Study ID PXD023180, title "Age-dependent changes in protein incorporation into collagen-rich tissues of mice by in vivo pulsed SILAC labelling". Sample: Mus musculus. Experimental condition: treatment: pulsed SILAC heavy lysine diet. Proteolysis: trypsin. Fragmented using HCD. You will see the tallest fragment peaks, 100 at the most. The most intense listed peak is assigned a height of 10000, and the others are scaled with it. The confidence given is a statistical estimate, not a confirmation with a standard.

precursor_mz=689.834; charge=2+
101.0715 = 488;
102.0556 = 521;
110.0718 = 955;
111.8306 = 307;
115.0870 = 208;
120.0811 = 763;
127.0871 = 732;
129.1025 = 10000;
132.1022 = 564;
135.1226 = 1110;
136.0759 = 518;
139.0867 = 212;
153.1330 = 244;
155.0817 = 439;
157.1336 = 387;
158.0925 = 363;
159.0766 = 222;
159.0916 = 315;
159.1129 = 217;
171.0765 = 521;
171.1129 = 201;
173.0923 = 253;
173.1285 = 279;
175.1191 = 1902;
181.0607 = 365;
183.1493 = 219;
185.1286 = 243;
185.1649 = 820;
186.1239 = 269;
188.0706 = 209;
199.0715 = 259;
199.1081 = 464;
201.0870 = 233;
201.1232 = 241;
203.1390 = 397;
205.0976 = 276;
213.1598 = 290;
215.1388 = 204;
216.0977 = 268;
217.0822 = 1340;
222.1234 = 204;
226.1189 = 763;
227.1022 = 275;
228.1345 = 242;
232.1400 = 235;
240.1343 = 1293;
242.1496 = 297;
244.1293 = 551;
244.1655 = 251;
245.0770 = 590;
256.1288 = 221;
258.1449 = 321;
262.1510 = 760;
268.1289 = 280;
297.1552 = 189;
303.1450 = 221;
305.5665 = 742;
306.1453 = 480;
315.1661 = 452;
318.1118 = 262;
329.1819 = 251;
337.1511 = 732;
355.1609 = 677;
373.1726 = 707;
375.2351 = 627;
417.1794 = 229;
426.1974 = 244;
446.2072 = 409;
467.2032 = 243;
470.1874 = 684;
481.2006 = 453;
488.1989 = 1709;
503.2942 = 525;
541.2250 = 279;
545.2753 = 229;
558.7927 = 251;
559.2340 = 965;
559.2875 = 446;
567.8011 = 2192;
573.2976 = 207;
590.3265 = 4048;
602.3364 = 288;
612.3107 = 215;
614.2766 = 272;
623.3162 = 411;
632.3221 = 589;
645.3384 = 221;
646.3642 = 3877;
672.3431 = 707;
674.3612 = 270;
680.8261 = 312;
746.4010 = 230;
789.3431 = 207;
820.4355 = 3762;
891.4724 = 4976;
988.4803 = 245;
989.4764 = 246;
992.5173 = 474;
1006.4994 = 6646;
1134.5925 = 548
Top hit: DEKDAMVSQLSR 99%
Mods: none | Share of listed intensity explained: 55% | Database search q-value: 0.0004 | Organism: Mus musculus | Residues whose order the peaks leave open: M6-V7
Interpreted peaks: y1 175.1191 | y2 262.1510 | y3 375.2351 | y4 503.2942 | y5 590.3265 | y7 820.4355 | y8 891.4724 | y9 1006.4994 | y10 1134.5925 | y10++ 567.8011 | y11++ 632.3221 | b2 245.0770 | b3 373.1726 | b4 488.1989 | b5 559.2340 | b7 789.3431 | y1-NH3 158.0925 | y5-NH3 573.2976 | y9-H2O 988.4803 | y9-NH3 989.4764 | y10-H2O++ 558.7927 | y10-NH3++ 559.2875 | y11-H2O++ 623.3162 | b3-H2O 355.1609 | b4-H2O 470.1874 | b5-H2O 541.2250 | a2 217.0822 | p-H2O++ 680.8261 | internal LS-CO 173.1285 | internal LS 201.1232 | internal SQ 216.0977 | internal EK-H2O 240.1343 | internal QL 242.1496 | internal KD 244.1293 | internal EK 258.1449 | internal KDA 315.1661 | internal DAM 318.1118 | internal SQL 329.1819 | internal DAMV 417.1794 | internal KDAM 446.2072 | imm(Q) 101.0715 | imm(E) 102.0556